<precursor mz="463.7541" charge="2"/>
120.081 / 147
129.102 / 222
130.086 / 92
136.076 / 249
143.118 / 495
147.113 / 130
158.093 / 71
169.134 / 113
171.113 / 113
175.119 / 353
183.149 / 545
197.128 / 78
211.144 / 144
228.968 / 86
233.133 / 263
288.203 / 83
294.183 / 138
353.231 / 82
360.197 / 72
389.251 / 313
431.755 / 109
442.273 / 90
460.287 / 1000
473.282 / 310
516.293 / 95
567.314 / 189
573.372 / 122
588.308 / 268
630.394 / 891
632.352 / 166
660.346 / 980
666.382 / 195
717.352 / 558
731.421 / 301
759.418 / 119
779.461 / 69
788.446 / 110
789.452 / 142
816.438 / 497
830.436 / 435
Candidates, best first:
* M(ox)LVSSVFK [90%]
Modifications: oxidation on M1
Monoisotopic mass: 925.4943 Da
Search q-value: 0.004
Neutral mass: 925.494 Da
Residues the ladder does not order: S4-V6
Peaks accounted for: imm F 120.081, y1-H2O 129.102, y1-NH3 130.086, y1 147.113, b2-CH4SO 197.128, a2 233.133, y2 294.183, b3 360.197, precursor-CH4SO^2 431.755, y5 567.314, y6 666.382, y7 779.461
Likely interfering peptide: RPVYSGVGIATLR [z=3] - y1 175.119, y2 288.203, b3 353.231, y3 389.251, y4 460.287, b4 516.293, y5 573.372, y6 630.394, b6 660.346, b7 759.418, b8 816.438

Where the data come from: The proteins underwent trypsin digestion. Peptides were fragmented with HCD and the spectra were recorded on Orbitrap Exploris 480.